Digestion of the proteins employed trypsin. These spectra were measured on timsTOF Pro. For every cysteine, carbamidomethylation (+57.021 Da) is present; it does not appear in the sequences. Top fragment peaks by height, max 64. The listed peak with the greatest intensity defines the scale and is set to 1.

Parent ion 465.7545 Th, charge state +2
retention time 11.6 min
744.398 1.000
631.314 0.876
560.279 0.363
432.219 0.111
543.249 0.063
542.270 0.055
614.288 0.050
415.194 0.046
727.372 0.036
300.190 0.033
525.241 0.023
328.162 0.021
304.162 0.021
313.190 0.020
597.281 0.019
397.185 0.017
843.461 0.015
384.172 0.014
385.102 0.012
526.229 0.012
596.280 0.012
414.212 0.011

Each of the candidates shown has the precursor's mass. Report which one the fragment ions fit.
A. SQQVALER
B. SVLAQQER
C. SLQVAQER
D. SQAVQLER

Option B: SVLAQQER. Count of matched b and y ions: 2 for A, 7 for B, 3 for C and 2 for D.

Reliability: very high
Peak assignments: 300.190 [b3]; 304.162 [y2]; 328.162 [int AQQ]; 414.212 [y3-H2O]; 415.194 [y3-NH3]; 432.219 [y3]; 542.270 [y4-H2O]; 543.249 [y4-NH3]; 560.279 [y4]; 614.288 [y5-NH3]; 631.314 [y5]; 727.372 [y6-NH3]; 744.398 [y6]; 843.461 [y7]